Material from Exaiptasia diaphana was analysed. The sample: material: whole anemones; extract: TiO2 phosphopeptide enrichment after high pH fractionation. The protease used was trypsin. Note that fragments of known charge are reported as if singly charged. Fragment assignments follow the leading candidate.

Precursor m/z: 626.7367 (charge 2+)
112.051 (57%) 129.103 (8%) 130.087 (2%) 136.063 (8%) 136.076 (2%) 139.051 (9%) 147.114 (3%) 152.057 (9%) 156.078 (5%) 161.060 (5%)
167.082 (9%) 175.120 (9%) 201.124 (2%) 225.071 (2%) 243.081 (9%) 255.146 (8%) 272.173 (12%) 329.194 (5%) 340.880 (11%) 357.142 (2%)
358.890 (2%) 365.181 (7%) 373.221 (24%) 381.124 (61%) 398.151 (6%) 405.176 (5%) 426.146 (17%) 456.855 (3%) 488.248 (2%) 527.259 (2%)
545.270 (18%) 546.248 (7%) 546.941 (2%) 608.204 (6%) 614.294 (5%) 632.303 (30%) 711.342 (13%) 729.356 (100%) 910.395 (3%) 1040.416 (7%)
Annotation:
* 175.120 = y1
* 225.071 = b2-H2O
* 243.081 = b2
* 255.146 = y2-NH3
* 272.173 = y2
* 357.142 = internal PSGD
* 365.181 = y7(2+)
* 373.221 = y3
* 426.146 = b4-H3PO4
* 488.248 = y4
* 527.259 = y5-H2O
* 545.270 = y5
* 614.294 = y6-H2O
* 632.303 = y6
* 711.342 = y7-H2O
* 729.356 = y7
Proposed peptide: (-17.03)-QMS(+79.97)NPSGDTPR
Reliability: 0.99
Alternatives: none
PTMs: cyclisation to pyroglutamate on the N-terminus and phosphorylation on S3
Bond coverage: 8 of 10
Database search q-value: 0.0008